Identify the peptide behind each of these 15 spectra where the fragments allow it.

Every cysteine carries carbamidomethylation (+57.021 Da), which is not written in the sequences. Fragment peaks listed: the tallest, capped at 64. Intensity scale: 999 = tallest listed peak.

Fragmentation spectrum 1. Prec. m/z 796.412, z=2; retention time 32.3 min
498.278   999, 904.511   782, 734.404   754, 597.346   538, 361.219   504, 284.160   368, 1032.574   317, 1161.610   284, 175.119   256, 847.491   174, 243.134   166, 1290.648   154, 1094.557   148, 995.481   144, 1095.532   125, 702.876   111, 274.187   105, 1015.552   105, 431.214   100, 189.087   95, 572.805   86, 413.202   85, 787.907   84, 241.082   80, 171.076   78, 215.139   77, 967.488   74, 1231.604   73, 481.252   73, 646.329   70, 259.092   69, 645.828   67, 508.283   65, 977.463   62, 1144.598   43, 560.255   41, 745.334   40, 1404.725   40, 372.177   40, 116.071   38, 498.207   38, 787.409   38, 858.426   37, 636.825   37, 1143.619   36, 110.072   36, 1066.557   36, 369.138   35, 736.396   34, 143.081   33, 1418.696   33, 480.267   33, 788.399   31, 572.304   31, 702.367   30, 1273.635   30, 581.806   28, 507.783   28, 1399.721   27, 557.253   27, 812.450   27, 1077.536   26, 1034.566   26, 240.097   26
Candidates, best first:
1. STLEEQGLHVHSVR: high
Monoisotopic mass: 1590.8114 Da | Bond coverage: 12 of 13 | Source protein: Terminal nucleotidyltransferase 5B (TENT5B, Q96A09) | Position in protein: 92-105 | Taxon: Homo sapiens | Measured neutral mass: 1590.809 Da
Annotation:
- y1, 175.119
- y2, 274.187
- y3, 361.219
- y4, 498.278
- y5, 597.346
- y6, 734.404
- y7, 847.491
- y8, 904.511
- y9, 1032.574
- y10, 1161.610
- y11, 1290.648
- y11²⁺, 645.828
- y12²⁺, 702.367
- b2, 189.087
- b4, 431.214
- b5, 560.255
- b7, 745.334
- b8, 858.426
- b9, 995.481
- b10, 1094.557
- b11, 1231.604
- y4-H2O, 480.267
- y4-NH3, 481.252
- y9-NH3, 1015.552
- y9-H2O²⁺, 507.783
- y10-H2O²⁺, 572.304
- y11-NH3, 1273.635
- y11-H2O²⁺, 636.825
- b2-H2O, 171.076
- b3-H2O, 284.160
- b4-H2O, 413.202
- b9-H2O, 977.463
- a9, 967.488
- a10, 1066.557
- p-H2O²⁺, 787.409
- p-NH3²⁺, 787.907
- int TL, 215.139
- int EE-H2O, 241.082
- int LE, 243.134
- int EE, 259.092
- int LEE, 372.177
- H immonium, 110.072
- y11²⁺ iso1, 646.329

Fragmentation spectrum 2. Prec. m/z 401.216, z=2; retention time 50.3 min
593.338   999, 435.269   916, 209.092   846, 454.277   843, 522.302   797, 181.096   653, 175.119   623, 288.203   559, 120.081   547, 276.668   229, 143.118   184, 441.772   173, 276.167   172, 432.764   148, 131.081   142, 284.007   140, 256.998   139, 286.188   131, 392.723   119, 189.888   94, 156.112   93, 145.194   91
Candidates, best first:
1. (pyro)-QPASFIR: high
Monoisotopic mass: 800.4181 Da | Bond coverage: 5 of 6 | Source protein: BTB/POZ domain-containing protein 9 (BTBD9, Q96Q07) | Position in protein: 531-537 | Taxon: Homo sapiens | Measured neutral mass: 800.417 Da
Annotation:
- y1, 175.119
- y2, 288.203
- y3, 435.269
- y4, 522.302
- y5, 593.338
- b2, 209.092
- a2, 181.096
- F immonium, 120.081

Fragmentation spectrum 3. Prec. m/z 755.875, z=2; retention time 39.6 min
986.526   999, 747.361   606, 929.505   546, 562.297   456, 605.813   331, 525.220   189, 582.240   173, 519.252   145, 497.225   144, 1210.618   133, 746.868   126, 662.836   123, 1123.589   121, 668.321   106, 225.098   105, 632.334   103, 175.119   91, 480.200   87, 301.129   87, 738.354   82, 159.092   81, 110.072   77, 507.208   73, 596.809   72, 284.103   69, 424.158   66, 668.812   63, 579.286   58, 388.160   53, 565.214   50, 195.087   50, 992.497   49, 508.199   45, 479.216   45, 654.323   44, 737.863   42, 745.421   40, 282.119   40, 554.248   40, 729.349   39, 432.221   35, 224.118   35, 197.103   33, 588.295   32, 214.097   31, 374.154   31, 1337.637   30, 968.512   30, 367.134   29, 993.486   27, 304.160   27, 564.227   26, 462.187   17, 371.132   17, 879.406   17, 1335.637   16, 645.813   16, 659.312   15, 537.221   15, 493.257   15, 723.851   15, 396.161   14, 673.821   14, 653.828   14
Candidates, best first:
1. WNSHGPSLLSQER: high
Monoisotopic mass: 1509.7324 Da | Bond coverage: 11 of 12 | Source protein: PI-PLC X domain-containing protein 2 (PLCXD2, Q0VAA5) | Position in protein: 292-304 | Taxon: Homo sapiens | Measured neutral mass: 1509.735 Da
Annotation:
- y1, 175.119
- y2, 304.160
- y3, 432.221
- y4, 519.252
- y5, 632.334
- y6, 745.421
- y8, 929.505
- y9, 986.526
- y10, 1123.589
- y10²⁺, 562.297
- y11, 1210.618
- y11²⁺, 605.813
- y12²⁺, 662.836
- b2, 301.129
- b3, 388.160
- b4, 525.220
- b5, 582.240
- b8, 879.406
- b9, 992.497
- b12²⁺, 668.812
- y9-H2O, 968.512
- y11-H2O²⁺, 596.809
- y12-H2O²⁺, 653.828
- y12-NH3²⁺, 654.323
- b2-NH3, 284.103
- b3-NH3, 371.132
- b4-H2O, 507.208
- b4-NH3, 508.199
- b5-H2O, 564.227
- b5-NH3, 565.214
- a4, 497.225
- a5, 554.248
- p-H2O²⁺, 746.868
- p-NH3²⁺, 747.361
- int HG, 195.087
- int SH-CO, 197.103
- int SH, 225.098
- int SHG, 282.119
- int NSHG, 396.161
- H immonium, 110.072
- W immonium, 159.092

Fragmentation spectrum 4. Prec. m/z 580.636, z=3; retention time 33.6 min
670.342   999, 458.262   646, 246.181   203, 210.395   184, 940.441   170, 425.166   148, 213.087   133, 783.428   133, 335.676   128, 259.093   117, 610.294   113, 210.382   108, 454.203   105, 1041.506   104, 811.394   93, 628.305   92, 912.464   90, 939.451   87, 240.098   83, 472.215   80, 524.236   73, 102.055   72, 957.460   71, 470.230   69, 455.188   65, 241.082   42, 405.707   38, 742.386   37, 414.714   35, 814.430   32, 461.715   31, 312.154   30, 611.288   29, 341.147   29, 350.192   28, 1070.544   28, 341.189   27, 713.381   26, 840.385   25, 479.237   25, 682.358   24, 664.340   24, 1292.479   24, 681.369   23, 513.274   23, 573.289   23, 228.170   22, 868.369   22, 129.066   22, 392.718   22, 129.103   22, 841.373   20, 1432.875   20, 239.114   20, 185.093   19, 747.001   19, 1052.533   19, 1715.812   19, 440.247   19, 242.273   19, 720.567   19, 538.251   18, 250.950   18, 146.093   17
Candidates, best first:
1. (ac)-TEAKVKEEIPDPDVK: fairly high
Monoisotopic mass: 1738.8989 Da | Bond coverage: 7 of 14 | Source protein: Zinc finger protein 827 (ZNF827, Q17R98) | Position in protein: 461-475 | Taxon: Homo sapiens | Measured neutral mass: 1738.886 Da
Annotation:
- y2, 246.181
- y4, 458.262
- y5, 573.289
- y6, 670.342
- y6²⁺, 335.676
- y7, 783.428
- y8, 912.464
- y9, 1041.506
- y1-H2O, 129.103
- y2-H2O, 228.170
- y4-H2O, 440.247
- int PD-CO, 185.093
- int PD, 213.087
- int EE-H2O, 241.082
- int EE, 259.093
- int PDV, 312.154
- int PDPD, 425.166
- int PDPDV, 524.236
- E immonium, 102.055

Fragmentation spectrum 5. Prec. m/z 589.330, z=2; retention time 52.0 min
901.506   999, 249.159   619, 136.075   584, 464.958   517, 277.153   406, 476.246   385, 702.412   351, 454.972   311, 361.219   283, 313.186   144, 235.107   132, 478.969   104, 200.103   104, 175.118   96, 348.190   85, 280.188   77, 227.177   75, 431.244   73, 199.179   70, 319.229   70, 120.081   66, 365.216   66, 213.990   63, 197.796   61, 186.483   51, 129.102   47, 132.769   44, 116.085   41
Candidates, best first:
1. YLAQLLN(deam)SVR: high
Monoisotopic mass: 1176.6503 Da | Bond coverage: 6 of 9 | Source protein: Kelch-like protein 28 (KLHL28, Q9NXS3) | Position in protein: 216-225 | Taxon: Homo sapiens | Measured neutral mass: 1176.645 Da
Annotation:
- y1, 175.118
- y3, 361.219
- y8, 901.506
- b2, 277.153
- b3, 348.190
- b4, 476.246
- b6, 702.412
- a2, 249.159
- int AQ, 200.103
- int LAQ, 313.186
- Y immonium, 136.075

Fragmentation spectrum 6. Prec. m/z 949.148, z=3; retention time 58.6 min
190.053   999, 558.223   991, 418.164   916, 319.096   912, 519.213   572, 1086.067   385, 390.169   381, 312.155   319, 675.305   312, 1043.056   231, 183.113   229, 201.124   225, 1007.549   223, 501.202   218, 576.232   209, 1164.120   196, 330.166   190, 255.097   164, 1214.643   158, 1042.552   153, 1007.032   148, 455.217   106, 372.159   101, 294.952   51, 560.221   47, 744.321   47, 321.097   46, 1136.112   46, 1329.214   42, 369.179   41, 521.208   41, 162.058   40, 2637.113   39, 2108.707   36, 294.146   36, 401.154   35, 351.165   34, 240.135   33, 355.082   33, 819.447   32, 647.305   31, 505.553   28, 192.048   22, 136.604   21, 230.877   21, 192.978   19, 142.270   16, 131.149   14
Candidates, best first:
1. (ac)-M(ox)EVTGVSAPTVTVFISSSLNTFRSEK: fairly high
Monoisotopic mass: 2844.4215 Da | Bond coverage: 8 of 25 | Source protein: Tubulin-folding cofactor B (TBCB, Q99426) | Position in protein: 1-26 | Taxon: Homo sapiens | Measured neutral mass: 2844.422 Da
Annotation:
- y18²⁺, 1007.032
- y19²⁺, 1042.552
- y20²⁺, 1086.067
- y22²⁺, 1164.120
- y23²⁺, 1214.643
- b1, 190.053
- b2, 319.096
- b3, 418.164
- b4, 519.213
- b5, 576.232
- b6, 675.305
- b2-CH4SO, 255.097
- b4-CH4SO, 455.217
- b4-H2O, 501.202
- b5-H2O, 558.223
- b7-H2O, 744.321
- a1, 162.058
- a3, 390.169
- a6, 647.305
- int VT-H2O, 183.113
- int VT, 201.124
- int EVT-H2O, 312.155
- int EVT, 330.166
- y19²⁺ iso1, 1043.056

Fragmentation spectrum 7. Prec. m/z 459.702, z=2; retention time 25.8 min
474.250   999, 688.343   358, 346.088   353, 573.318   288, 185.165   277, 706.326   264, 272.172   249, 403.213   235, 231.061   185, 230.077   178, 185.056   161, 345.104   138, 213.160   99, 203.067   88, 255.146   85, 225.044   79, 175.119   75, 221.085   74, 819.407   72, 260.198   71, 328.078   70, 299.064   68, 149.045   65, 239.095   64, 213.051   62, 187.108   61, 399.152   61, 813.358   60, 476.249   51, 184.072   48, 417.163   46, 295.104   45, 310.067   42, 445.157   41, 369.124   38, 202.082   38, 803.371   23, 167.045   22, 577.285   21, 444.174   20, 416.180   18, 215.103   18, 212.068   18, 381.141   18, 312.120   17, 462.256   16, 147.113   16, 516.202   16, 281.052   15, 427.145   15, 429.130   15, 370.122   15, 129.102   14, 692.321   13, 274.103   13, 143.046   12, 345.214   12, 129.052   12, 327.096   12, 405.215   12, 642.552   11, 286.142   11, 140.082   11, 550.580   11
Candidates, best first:
1. N(deam)DDVAMPR: high
Monoisotopic mass: 917.3913 Da | Bond coverage: 7 of 7 | Source protein: Pyridoxal phosphate phosphatase PHOSPHO2 (PHOSPHO2, Q8TCD6) | Position in protein: 192-199 | Taxon: Homo sapiens | Measured neutral mass: 917.389 Da
Annotation:
- y1, 175.119
- y2, 272.172
- y3, 403.213
- y4, 474.250
- y5, 573.318
- y6, 688.343
- y7, 803.371
- b2, 231.061
- b3, 346.088
- b4, 445.157
- y2-NH3, 255.146
- b2-H2O, 213.051
- b3-H2O, 328.078
- b4-H2O, 427.145
- a2, 203.067
- a4, 417.163
- int DV-CO, 187.108
- int DV, 215.103
- int DVA, 286.142

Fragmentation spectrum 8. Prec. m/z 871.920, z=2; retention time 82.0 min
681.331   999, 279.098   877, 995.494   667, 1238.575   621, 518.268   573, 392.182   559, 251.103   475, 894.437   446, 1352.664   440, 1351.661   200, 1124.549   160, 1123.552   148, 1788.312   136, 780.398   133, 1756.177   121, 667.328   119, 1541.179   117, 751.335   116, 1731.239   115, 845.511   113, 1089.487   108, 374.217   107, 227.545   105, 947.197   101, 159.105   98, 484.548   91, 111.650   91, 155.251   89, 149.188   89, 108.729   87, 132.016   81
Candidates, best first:
1. N(deam)YILDQTNVYGSAQR: high
Monoisotopic mass: 1741.8271 Da | Bond coverage: 10 of 14 | Source protein: Heterogeneous nuclear ribonucleoprotein U-like protein 1 (HNRNPUL1, Q9BUJ2) | Position in protein: 501-515 | Taxon: Homo sapiens | Measured neutral mass: 1741.825 Da
Annotation:
- y3, 374.217
- y5, 518.268
- y6, 681.331
- y7, 780.398
- y8, 894.437
- y9, 995.494
- y10, 1123.552
- y11, 1238.575
- y12, 1351.661
- b2, 279.098
- b3, 392.182
- y12-H2O²⁺, 667.328
- a2, 251.103
- y10 iso1, 1124.549

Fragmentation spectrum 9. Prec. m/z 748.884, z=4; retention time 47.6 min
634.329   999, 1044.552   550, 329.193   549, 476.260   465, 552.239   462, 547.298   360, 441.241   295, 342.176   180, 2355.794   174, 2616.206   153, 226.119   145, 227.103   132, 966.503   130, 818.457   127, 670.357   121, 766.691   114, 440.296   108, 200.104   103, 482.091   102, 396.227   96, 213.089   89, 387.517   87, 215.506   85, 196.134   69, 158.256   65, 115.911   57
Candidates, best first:
1. AAAQVGTAAATAVATAAPAGGGPDPEALSAFPGR: fairly high
Monoisotopic mass: 2991.5050 Da | Bond coverage: 9 of 33 | Source protein: Terminal nucleotidyltransferase 5B (TENT5B, Q96A09) | Position in protein: 14-47 | Taxon: Homo sapiens | Measured neutral mass: 2991.507 Da
Annotation:
- y3, 329.193
- y4, 476.260
- y5, 547.298
- y6, 634.329
- y8, 818.457
- y10, 1044.552
- b4, 342.176
- b5, 441.241
- b8, 670.357
- b12-H2O, 966.503
- int AQ, 200.104
- int PAG, 226.119
- int PE, 227.103

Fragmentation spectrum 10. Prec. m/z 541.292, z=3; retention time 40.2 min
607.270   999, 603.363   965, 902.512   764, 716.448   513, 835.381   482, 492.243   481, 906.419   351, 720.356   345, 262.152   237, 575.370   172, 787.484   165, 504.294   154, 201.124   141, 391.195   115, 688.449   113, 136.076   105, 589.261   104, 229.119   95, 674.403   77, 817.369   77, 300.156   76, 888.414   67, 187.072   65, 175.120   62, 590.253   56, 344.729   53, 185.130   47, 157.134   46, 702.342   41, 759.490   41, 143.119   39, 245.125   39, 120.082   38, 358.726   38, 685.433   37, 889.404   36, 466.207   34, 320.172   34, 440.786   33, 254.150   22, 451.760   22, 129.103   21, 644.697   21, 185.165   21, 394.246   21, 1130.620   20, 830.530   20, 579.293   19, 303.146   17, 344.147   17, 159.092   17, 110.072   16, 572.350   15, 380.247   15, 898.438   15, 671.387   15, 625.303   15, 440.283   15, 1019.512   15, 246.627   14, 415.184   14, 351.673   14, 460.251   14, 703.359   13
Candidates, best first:
1. YRIAVIADLDTESR: high
Monoisotopic mass: 1620.8471 Da | Bond coverage: 11 of 13 | Source protein: Soluble calcium-activated nucleotidase 1 (CANT1, Q8WVQ1) | Position in protein: 105-118 | Taxon: Homo sapiens | Measured neutral mass: 1620.854 Da
Annotation:
- y1, 175.120
- y2, 262.152
- y3, 391.195
- y4, 492.243
- y4²⁺, 246.627
- y5, 607.270
- y6, 720.356
- y7, 835.381
- y8, 906.419
- y9, 1019.512
- b2, 320.172
- b4, 504.294
- b5, 603.363
- b6, 716.448
- b6²⁺, 358.726
- b7, 787.484
- b7²⁺, 394.246
- b8, 902.512
- b8²⁺, 451.760
- b10, 1130.620
- y2-NH3, 245.125
- y5-H2O, 589.261
- y6-H2O, 702.342
- y6-H2O²⁺, 351.673
- y7-H2O, 817.369
- y8-H2O, 888.414
- b2-NH3, 303.146
- a5, 575.370
- a6, 688.449
- a7, 759.490
- int IA-CO, 157.134
- int IA, 185.130
- int AD, 187.072
- int DL-CO, 201.124
- int DL, 229.119
- int IAD, 300.156
- int DLD, 344.147
- int ADLD, 415.184
- Y immonium, 136.076

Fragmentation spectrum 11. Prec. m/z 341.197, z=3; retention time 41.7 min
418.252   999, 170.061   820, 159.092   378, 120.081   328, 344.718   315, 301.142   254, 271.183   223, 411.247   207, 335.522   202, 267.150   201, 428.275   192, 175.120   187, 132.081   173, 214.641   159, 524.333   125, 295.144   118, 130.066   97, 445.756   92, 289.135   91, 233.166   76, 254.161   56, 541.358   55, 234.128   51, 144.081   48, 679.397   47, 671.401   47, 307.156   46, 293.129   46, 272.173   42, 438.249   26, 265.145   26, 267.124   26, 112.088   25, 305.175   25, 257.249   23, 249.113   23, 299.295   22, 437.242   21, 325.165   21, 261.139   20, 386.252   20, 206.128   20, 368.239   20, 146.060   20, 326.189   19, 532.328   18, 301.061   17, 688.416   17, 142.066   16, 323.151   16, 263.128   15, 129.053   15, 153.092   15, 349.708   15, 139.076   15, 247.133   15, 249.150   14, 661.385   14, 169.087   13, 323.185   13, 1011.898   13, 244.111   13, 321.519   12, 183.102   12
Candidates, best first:
1. WFFLPRR: high
Monoisotopic mass: 1020.5658 Da | Bond coverage: 5 of 6 | Source protein: Soluble calcium-activated nucleotidase 1 (CANT1, Q8WVQ1) | Position in protein: 295-301 | Taxon: Homo sapiens | Measured neutral mass: 1020.569 Da
Annotation:
- y1, 175.120
- y3, 428.275
- y3²⁺, 214.641
- y4, 541.358
- y4²⁺, 271.183
- y5²⁺, 344.718
- y6²⁺, 418.252
- y3-NH3, 411.247
- y3-NH3²⁺, 206.128
- y4-NH3, 524.333
- y5-NH3, 671.401
- p-NH3³⁺, 335.522
- int PR, 254.161
- int FF-CO, 267.150
- int FF, 295.144
- R-NH3 immonium, 112.088
- F immonium, 120.081
- W immonium, 159.092

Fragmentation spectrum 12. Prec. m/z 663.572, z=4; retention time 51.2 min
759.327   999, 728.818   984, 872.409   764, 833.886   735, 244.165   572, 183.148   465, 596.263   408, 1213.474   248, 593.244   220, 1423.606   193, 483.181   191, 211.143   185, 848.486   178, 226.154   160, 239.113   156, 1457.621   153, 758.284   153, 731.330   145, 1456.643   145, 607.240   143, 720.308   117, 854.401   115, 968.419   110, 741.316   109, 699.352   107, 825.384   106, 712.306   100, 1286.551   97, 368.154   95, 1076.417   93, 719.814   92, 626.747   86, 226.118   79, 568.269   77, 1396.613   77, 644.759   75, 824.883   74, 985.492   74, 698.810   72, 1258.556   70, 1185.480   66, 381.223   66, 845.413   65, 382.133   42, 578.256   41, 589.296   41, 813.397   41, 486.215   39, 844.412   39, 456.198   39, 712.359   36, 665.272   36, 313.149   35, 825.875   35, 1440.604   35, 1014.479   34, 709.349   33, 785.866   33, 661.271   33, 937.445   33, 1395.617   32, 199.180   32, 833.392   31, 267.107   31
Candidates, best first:
1. THEDLYIIPIPNCDRN(deam)GNFHPK: low
2. THEDLYIIPIPN(deam)CDRNGNFHPK: low
The fragments leave the site open.
Source protein: Insulin-like growth factor-binding protein 4 (IGFBP4, P22692) | Position in protein: 192-213 | Taxon: Homo sapiens | Measured neutral mass: 2650.259 Da
Annotation, taking the likeliest candidate:
- y2, 244.165
- y3, 381.223
- y6, 699.352
- y12, 1456.643
- y12²⁺, 728.818
- y12³⁺, 486.215
- y14²⁺, 833.886
- b2, 239.113
- b3, 368.154
- b4, 483.181
- b5, 596.263
- b6, 759.327
- b7, 872.409
- b8, 985.492
- y2-H2O, 226.154
- y12-H2O²⁺, 719.814
- y12-NH3²⁺, 720.308
- y14-H2O²⁺, 824.883
- b5-H2O, 578.256
- b6-H2O, 741.316
- b7-H2O, 854.401
- a5, 568.269
- a6, 731.330
- a7, 844.412
- int IP-CO, 183.148
- int IP, 211.143
- int HE, 267.107
- int HED, 382.133
- int GNFH, 456.198
- int PNCDRN(deam), 758.284
- y14-H2O²⁺ iso1, 825.384

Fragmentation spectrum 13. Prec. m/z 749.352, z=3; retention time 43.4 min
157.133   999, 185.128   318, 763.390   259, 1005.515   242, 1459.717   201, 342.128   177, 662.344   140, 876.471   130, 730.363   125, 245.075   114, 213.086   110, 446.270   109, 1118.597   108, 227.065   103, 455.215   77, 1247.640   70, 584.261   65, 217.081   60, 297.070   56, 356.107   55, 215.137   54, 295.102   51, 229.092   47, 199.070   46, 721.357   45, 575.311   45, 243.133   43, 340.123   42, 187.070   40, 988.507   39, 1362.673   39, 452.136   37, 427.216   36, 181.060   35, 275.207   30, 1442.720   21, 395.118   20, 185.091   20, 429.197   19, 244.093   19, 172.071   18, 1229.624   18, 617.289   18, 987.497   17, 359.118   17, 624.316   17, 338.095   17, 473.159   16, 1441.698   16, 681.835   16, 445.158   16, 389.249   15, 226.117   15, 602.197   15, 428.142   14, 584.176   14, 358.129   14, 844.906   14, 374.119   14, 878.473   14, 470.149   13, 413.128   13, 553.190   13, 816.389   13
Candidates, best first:
1. AIEDEGGNPDEIEITSEGNKK with an M+1 precursor: medium
2. AIEDEGGN(deam)PDEIEITSEGNKK: very low
The 1 Da shift has two readings: isotope or deamidation.
Source protein: Scaffold attachment factor B1 (SAFB, Q15424) | Position in protein: 64-84 | Taxon: Homo sapiens | Measured neutral mass: 2245.034 Da (M+1 peak)
Annotation, taking the likeliest candidate:
- y2, 275.207
- y3, 389.249
- y4, 446.270
- y5, 575.311
- y6, 662.344
- y7, 763.390
- y8, 876.471
- y9, 1005.515
- y10, 1118.597
- y11, 1247.640
- y12, 1362.673
- y12²⁺, 681.835
- y13, 1459.717
- y13²⁺, 730.363
- b2, 185.128
- b4, 429.197
- y9-H2O, 987.497
- y11-H2O, 1229.624
- y13-H2O, 1441.698
- y13-H2O²⁺, 721.357
- a2, 157.133
- int GN, 172.071
- int PD-CO, 185.091
- int EG, 187.070
- int SE-H2O, 199.070
- int PD, 213.086
- int IT, 215.137
- int SE, 217.081
- int ED-H2O, 227.065
- int GGN, 229.092
- int IE, 243.133
- int EGG, 244.093
- int ED, 245.075
- int PDE, 342.128
- int EDE-H2O, 356.107
- int DEGG, 359.118
- int EDE, 374.119
- y9-H2O iso1, 988.507

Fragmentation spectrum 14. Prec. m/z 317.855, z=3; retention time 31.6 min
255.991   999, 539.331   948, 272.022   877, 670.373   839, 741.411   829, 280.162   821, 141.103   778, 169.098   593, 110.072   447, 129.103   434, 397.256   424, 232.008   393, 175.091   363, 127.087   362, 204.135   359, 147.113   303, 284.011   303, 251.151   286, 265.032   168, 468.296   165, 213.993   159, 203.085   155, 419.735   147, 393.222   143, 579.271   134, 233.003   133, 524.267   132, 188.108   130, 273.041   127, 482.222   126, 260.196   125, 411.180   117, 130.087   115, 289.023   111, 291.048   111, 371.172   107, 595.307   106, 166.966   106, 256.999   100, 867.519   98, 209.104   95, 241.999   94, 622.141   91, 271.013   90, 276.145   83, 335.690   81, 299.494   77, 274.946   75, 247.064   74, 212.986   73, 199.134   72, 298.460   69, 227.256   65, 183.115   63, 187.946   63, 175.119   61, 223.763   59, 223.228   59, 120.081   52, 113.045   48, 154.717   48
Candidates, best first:
1. IPAMAAHLK: high
Monoisotopic mass: 950.5372 Da | Bond coverage: 8 of 8 | Source protein: Vitrin (VIT, Q6UXI7) | Position in protein: 611-619 | Taxon: Homo sapiens | Measured neutral mass: 950.543 Da
Annotation:
- y1, 147.113
- y2, 260.196
- y3, 397.256
- y3²⁺, 199.134
- y4, 468.296
- y5, 539.331
- y6, 670.373
- y6²⁺, 335.690
- y7, 741.411
- y8²⁺, 419.735
- y1-H2O, 129.103
- y1-NH3, 130.087
- int AAHL, 393.222
- int MAAH, 411.180
- int PAMAAH, 579.271
- H immonium, 110.072

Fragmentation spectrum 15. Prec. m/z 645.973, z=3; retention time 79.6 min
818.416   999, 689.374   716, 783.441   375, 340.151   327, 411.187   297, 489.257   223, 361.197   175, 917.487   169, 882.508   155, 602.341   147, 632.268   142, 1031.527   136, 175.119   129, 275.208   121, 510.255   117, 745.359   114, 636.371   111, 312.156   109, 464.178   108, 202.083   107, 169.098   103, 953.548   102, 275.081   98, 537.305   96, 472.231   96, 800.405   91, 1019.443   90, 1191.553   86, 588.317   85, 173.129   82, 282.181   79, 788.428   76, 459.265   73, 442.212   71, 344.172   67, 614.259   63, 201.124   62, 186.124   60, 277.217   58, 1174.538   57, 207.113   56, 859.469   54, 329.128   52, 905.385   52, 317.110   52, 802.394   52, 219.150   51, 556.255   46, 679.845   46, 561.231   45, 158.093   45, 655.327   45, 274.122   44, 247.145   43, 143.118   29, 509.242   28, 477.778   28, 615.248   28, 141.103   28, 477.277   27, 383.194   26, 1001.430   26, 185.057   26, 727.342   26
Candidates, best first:
1. FSNN(deam)PALCNVESIQWR: low
2. FSN(deam)NPALCNVESIQWR: low
The fragments leave the site open.
Source protein: Epidermal growth factor receptor (EGFR, P00533) | Position in protein: 150-165 | Taxon: Homo sapiens | Measured neutral mass: 1934.897 Da
Annotation, taking the likeliest candidate:
- y1, 175.119
- y2, 361.197
- y3, 489.257
- y4, 602.341
- y5, 689.374
- y6, 818.416
- y7, 917.487
- y8, 1031.527
- y9, 1191.553
- b4, 464.178
- b5, 561.231
- b6, 632.268
- b7, 745.359
- b8, 905.385
- y1-NH3, 158.093
- y2-NH3, 344.172
- y3-NH3, 472.231
- y6-H2O, 800.405
- y9-NH3, 1174.538
- b6-H2O, 614.259
- b7-H2O, 727.342
- a2, 207.113
- int PA-CO, 141.103
- int PA, 169.098
- int SI-CO, 173.129
- int SI, 201.124
- int SN, 202.083
- int LC, 274.122
- int CN, 275.081
- int PAL, 282.181
- int SNN(deam), 317.110
- int PALC, 442.212
- int PALCN, 556.255
- int PALCNV, 655.327

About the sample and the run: The sample was taken from Homo sapiens. Digestion enzyme: trypsin. Fragmentation was done with HCD.